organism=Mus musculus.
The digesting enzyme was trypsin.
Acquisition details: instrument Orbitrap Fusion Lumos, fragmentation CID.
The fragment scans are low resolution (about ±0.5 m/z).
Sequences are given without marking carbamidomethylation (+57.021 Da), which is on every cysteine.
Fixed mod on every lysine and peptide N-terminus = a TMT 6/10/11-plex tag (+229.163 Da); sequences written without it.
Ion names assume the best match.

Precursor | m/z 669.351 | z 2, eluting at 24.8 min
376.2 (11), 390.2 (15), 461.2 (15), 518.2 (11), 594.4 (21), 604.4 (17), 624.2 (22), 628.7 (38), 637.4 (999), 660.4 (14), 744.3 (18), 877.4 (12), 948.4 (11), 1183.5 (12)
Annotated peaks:
376.2 → y(1) +K
594.4 → y(3) +AM(ox)
390.2 → b(1) +C
461.2 → b(2) +A
518.2 → b(3) +G
744.3 → b(5) +PE
Likeliest peptide: CAGPEAM(ox)K (fairly high)
Calculated mass: 1336.6885 Da
Source protein: Leucine-rich HEV glycoprotein (Lrg1, Q91XL1)
Order not shown by the fragments: P4-E5, A6-M7